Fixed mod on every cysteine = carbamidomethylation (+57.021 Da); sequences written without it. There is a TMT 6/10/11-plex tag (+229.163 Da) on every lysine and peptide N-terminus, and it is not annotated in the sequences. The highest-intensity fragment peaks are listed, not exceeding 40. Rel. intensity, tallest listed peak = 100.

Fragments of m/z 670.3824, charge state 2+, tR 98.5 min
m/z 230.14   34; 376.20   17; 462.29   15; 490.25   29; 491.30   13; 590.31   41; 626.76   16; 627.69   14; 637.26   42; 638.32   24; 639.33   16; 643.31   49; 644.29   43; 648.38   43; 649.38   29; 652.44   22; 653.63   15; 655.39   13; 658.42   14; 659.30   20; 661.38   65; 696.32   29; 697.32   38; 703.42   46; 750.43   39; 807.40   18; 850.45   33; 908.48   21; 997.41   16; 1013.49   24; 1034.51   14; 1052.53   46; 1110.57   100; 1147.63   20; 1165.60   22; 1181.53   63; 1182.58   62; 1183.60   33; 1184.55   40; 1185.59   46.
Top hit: PYFLGTGSIR (0.99)
Monoisotopic mass: 1338.7499 Da | Explained intensity: 37% | Bond coverage: 8 of 9 | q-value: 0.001 | Source protein: Microprocessor complex subunit DGCR8 (DGCR8, Q8WYQ5) | Residues: 332-341 | Protein's organism: Homo sapiens | Neutral mass: 1338.750 Da | Order not fixed by the main ion series: G7-S8
Peak identities: precursor-H2O^2 = 661.38, b(8) = 1052.53, y(7) = 703.42, b(3) = 637.26, y(6) = 590.31, b(4) = 750.43, y(8) = 850.45, b(2) = 490.25, y(9) = 1013.49, b(9) = 1165.60, b(6) = 908.48, b(9)-H2O = 1147.63, b(5) = 807.40, a(2) = 462.29, b(8)-H2O = 1034.51

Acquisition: This sample is of Homo sapiens origin. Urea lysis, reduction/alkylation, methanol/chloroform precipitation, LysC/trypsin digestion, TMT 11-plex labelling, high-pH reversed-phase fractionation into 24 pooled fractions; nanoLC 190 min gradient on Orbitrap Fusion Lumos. Sample details: run type: fraction series; strain: Jurkat; material: cells; health: T-cell acute lymphoblastic leukemia cell line; time: 4 hours; tmt channels: vehicle (DMSO) x3, ALV1 1 µM, ALV2 1 µM; fraction: 6. Protease for the digest: trypsin. Instrument: Orbitrap Fusion Lumos, CID. Expect fragment mass errors of up to 0.5 m/z.